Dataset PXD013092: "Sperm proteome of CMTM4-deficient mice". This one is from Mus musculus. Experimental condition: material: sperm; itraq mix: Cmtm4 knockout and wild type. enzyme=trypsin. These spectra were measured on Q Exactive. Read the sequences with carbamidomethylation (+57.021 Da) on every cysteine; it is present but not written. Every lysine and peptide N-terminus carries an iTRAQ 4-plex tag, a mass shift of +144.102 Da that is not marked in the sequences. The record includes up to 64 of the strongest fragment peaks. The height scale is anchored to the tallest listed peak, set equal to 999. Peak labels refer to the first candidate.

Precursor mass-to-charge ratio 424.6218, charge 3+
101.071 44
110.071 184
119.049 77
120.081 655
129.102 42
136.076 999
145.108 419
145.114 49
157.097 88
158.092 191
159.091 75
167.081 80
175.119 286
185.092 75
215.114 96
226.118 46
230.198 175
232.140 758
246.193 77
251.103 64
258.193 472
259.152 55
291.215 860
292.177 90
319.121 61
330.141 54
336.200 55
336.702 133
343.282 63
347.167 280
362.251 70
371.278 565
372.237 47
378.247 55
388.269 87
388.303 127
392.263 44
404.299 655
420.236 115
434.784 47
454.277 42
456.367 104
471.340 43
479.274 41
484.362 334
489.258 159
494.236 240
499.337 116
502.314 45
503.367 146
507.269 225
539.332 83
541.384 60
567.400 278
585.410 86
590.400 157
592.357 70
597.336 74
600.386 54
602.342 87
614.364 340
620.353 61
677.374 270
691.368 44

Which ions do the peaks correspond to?
145.11 -> cleaved tag; 230.20 -> a1; 258.19 -> b1; 291.22 -> y1; 343.28 -> a2; 371.28 -> b2; 404.30 -> y2; 456.37 -> a3; 484.36 -> b3; 503.37 -> y3; 567.40 -> b4-H2O; 585.41 -> b4; 590.40 -> y4

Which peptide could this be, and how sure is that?
LLLTPSVLK 0.99

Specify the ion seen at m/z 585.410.
At m/z 585.410: b4, corresponding to the first 4 residues (LLLT), charge 1+.

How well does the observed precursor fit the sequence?
Since the calculated m/z is 424.6229, the error works out to -2.5 ppm.